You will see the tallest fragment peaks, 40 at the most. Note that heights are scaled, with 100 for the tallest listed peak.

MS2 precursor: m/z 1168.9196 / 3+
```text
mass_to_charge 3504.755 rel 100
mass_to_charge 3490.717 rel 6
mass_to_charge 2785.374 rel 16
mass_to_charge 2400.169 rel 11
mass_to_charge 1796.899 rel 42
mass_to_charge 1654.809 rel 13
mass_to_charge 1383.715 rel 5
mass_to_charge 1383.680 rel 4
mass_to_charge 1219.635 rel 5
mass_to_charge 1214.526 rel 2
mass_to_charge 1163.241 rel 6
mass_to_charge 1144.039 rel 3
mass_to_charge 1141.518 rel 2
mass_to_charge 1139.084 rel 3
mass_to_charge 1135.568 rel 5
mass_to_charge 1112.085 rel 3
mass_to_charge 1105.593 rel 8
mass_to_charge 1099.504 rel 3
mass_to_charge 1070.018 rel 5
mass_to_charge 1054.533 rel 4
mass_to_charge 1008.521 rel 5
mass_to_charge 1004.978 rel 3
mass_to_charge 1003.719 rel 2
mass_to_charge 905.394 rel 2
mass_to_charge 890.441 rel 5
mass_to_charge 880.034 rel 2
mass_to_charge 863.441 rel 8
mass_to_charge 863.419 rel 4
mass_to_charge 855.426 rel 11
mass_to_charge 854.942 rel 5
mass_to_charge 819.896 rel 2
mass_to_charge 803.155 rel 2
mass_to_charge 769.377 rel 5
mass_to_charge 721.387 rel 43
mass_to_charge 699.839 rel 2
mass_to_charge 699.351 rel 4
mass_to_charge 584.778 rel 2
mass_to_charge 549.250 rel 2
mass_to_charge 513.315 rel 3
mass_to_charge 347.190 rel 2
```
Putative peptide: EHQTGQQYAGIAITGVAAPASSFNPSTVPSNYLK
Est. probability: 0.90
PTMs: none; Elemental formula: C155H238N42O51; Calculated monoisotopic mass: 3503.7321 Da; Backbone bonds with an ion: 9 of 33; From protein: N-acetyl-glucosamine/N-acetyl-chitin oligosaccharide outer membrane transporter nagA (nagA, A0A0H3C6W8); Species: Caulobacter vibrioides; Precursor neutral mass: 3503.737 Da
Matched peaks:
- 699.35: b13++
- 721.39: y6
- 769.38: b15-H2O++
- 854.94: y16++
- 863.44: b17++
- 890.44: y17++
- 1008.52: y9
- 1054.53: y21++
- 1070.02: b22++
- 1105.59: y10
- 1163.24: p-NH3+++
- 1219.64: y11
- 1383.68: b28-H2O++
- 1654.81: b16
- 1796.90: b18
- 2400.17: b24
- 3504.76: p

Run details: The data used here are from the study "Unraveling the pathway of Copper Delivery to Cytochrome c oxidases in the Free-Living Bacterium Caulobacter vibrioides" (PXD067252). organism=Caulobacter vibrioides NA1000. Recorded for this sample: strain: NA1000; material: whole cells. The sample was digested using trypsin. Note that the instrument was timsTOF Pro.